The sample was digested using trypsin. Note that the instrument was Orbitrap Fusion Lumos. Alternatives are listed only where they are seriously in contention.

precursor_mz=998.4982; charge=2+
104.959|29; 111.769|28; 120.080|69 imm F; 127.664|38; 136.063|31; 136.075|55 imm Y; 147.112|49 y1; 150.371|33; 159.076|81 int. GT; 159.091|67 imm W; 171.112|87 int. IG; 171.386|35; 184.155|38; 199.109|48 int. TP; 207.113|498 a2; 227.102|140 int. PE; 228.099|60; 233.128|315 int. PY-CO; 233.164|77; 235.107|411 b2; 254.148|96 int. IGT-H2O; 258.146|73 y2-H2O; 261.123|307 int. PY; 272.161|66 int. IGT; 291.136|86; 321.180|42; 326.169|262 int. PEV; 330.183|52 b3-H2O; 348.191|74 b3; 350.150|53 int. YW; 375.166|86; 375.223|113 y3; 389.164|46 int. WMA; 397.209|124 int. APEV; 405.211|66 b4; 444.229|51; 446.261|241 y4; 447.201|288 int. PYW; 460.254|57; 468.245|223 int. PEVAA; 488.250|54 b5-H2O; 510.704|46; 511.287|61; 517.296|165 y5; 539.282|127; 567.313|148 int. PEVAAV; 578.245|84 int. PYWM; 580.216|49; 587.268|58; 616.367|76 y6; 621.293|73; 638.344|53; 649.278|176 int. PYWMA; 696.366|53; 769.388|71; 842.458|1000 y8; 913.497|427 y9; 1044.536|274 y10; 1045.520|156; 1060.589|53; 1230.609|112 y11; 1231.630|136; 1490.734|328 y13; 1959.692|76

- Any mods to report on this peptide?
  No, nothing to report.

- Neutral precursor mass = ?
  Computed: 1994.982 Da. Method: (m/z − 1.00728) × 2.

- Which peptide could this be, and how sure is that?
  #1 SFIGTPYWMAPEVAAVEK (confidence 99%)